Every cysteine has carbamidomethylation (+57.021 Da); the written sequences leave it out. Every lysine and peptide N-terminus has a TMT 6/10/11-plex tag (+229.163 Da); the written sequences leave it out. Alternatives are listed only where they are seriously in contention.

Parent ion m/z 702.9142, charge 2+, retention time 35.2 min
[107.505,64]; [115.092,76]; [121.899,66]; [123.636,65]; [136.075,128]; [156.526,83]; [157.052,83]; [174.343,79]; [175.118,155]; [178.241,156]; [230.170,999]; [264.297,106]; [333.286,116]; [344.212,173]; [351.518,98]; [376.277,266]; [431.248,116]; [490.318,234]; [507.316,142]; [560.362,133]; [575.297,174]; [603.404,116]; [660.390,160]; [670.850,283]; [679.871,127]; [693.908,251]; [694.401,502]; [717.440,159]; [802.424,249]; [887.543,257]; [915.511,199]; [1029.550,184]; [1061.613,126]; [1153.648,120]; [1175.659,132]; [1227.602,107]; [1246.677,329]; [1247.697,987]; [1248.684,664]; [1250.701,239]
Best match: NSSGLNLNK
Posterior probability: 99%
Mass error: +0.0 ppm
Intensity explained: 46%
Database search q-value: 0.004
Specificity: one end was not made by the enzyme
Residues whose order the peaks leave open: none
Fragment assignments: 376.277 y1; 490.318 y2; 603.404 y3; 717.440 y4; 887.543 y6; 1061.613 y8; 344.212 b1; 431.248 b2; 575.297 b4; 802.424 b6; 915.511 b7; 1029.550 b8; 693.908 parent-H2O²⁺; 694.401 parent-NH3²⁺; 230.170 whole tag

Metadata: Sample from Felis catus. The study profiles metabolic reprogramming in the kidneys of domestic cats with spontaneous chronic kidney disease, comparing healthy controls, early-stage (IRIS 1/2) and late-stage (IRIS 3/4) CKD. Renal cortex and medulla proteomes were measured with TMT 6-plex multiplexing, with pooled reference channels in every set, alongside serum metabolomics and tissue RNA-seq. Conditions of this sample: material: kidney medulla. Protease used: trypsin. The data come from Orbitrap Fusion Lumos.